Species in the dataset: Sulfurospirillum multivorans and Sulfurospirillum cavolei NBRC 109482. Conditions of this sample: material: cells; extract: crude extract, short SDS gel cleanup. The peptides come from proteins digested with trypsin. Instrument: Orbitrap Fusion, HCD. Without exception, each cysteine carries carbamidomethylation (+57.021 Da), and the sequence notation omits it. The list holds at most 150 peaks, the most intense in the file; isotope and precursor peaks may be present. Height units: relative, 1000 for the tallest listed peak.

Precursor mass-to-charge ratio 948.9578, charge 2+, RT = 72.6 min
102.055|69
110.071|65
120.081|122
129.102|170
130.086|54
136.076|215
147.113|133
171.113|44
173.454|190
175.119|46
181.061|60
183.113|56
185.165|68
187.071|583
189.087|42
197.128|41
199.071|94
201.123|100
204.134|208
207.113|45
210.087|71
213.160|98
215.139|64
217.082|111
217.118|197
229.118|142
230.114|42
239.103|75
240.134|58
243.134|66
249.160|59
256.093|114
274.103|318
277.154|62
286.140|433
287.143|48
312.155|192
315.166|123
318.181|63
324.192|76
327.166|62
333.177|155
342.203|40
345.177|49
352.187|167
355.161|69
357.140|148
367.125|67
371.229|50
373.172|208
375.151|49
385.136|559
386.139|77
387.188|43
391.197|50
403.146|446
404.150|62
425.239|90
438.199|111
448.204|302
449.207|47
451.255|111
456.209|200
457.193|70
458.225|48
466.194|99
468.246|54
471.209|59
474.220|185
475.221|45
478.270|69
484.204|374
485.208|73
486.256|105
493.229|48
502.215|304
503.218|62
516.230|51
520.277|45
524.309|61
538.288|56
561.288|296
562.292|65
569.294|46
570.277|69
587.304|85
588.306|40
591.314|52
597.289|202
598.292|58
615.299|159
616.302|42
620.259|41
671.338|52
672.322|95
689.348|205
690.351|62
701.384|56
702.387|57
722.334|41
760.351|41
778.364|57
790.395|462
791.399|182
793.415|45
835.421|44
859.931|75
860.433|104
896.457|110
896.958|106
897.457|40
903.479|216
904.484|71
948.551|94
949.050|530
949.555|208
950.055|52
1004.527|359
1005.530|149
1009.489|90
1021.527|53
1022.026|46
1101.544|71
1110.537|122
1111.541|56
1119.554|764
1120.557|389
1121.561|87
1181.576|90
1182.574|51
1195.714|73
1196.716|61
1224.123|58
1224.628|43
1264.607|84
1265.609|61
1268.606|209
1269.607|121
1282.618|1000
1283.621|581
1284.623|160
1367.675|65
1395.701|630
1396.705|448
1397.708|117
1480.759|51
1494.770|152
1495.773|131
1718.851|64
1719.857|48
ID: ESGEVLYDTLTQLDEGK
Confidence in the match: 0.99
PTMs: none; Molecular formula: C81H129N19O33; Error: +0.5 ppm; Intensity explained: 69%; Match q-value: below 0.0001; Protein match: DNA-directed RNA polymerase subunit beta (rpoB, A0AA86AJL6); Location: 308-324; Species: Sulfurospirillum multivorans; Measured neutral mass: 1895.901 Da
Peak labels: a1+ (102.06) | y1-H2O+ (129.10) | y1-NH3+ (130.09) | imm Y (136.08) | y1+ (147.11) | internal VL-CO (185.17) | internal GE (187.07) | a2+ (189.09) | internal TL-H2O (197.13) | b2-H2O+ (199.07) | internal EV-CO (201.12) | y2+ (204.13) | internal VL (213.16) | internal TL (215.14) | b2+ (217.08) | internal EV (229.12) | internal TQ (230.11) | internal LY-CO (249.16) | b3-H2O+ (256.09) | b3+ (274.10) | internal LY (277.15) | internal GEV (286.14) | internal GEV isotope (287.14) | y3-H2O+ (315.17) | internal EVL-H2O (324.19) | y3+ (333.18) | internal EVL (342.20) | internal SGEV (373.17) | a4+ (375.15) | b4-H2O+ (385.14) | b4-H2O+ isotope (386.14) | b4+ (403.15) | b4+ isotope (404.15) | y4+ (448.20) | y4+ isotope (449.21) | internal TQLD (458.23) | a5+ (474.22) | a5+ isotope (475.22) | b5-H2O+ (484.20) | b5-H2O+ isotope (485.21) | internal LYDT (493.23) | b5+ (502.22) | b5+ isotope (503.22) | y5+ (561.29) | y5+ isotope (562.29) | a6+ (587.30) | a6+ isotope (588.31) | b6-H2O+ (597.29) | b6-H2O+ isotope (598.29) | b6+ (615.30) | b6+ isotope (616.30) | y6-H2O+ (671.34) | y6-NH3+ (672.32) | y6+ (689.35) | y6+ isotope (690.35) | b7-H2O+ (760.35) | b7+ (778.36) | y7+ (790.40) | y7+ isotope (791.40) | y8+ (903.48) | y8+ isotope (904.48) | y9+ (1004.53) | y9+ isotope (1005.53) | y10-H2O+ (1101.54) | y10+ (1119.55) | y10+ isotope (1120.56) | y10+ 2nd isotope (1121.56) | y11-H2O+ (1264.61) | y11-H2O+ isotope (1265.61) | y11+ (1282.62) | y11+ isotope (1283.62) | y11+ 2nd isotope (1284.62) | y12+ (1395.70) | y12+ isotope (1396.71) | y12+ 2nd isotope (1397.71) | y13+ (1494.77) | y13+ isotope (1495.77)